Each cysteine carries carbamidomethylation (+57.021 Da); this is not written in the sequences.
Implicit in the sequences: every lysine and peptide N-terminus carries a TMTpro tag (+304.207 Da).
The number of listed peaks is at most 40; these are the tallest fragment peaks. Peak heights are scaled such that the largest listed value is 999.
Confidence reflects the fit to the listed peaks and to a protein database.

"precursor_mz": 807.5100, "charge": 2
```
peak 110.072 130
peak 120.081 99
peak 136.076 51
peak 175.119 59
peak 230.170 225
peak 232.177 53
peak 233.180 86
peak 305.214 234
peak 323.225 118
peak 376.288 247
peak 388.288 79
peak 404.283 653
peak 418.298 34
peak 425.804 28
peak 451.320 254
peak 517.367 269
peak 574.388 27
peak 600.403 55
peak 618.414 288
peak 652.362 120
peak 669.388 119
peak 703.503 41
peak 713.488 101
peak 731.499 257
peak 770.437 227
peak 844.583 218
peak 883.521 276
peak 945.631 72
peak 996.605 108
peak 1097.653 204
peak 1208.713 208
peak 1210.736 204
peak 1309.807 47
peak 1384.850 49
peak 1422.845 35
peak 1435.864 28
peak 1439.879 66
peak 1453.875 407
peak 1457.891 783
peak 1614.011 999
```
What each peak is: 451.320 (y1 +K), 669.388 (y2 +W[Dioxidation]), 770.437 (y3 +T), 883.521 (y4 +L), 996.605 (y5 +I), 1097.653 (y6 +T), 1210.736 (y7 +I), 404.283 (b1 +V), 517.367 (b2 +I), 618.414 (b3 +T), 731.499 (b4 +I), 844.583 (b5 +L), 945.631 (b6 +T), 652.362 (y2-NH3), 600.403 (b3-H2O), 713.488 (b4-H2O), 376.288 (a1), 703.503 (a4), 1614.011 (parent), 305.214 (cleaved tag)
Likeliest peptide: VITILTW[Dioxidation]K
Certainty: 90%
Next best: none
Modifications: dioxidation on W7; Formula: C64[13C]14H130N12[15N]4O19; Theoretical neutral mass: 1613.0049 Da; Error: +0.3 ppm; Share of listed intensity explained: 65%; Cleavages seen: 7 of 7; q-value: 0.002; From protein: N-acyl-aliphatic-L-amino acid amidohydrolase (ACY1, A0A9F2NBI0); Species: Python bivittatus; Measured neutral mass: 1613.005 Da; Stretches of unproven order: none

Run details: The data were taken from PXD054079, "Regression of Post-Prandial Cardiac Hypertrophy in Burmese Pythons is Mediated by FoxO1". Sample organism: Python bivittatus. Experimental condition: material: heart ventricle tissue; mixed: pooled feeding timepoints (TMT multiplex). Digestion: trypsin. Instrument: Q Exactive HF-X. Fragment peaks have been charge-reduced to 1+ wherever their charge could be determined.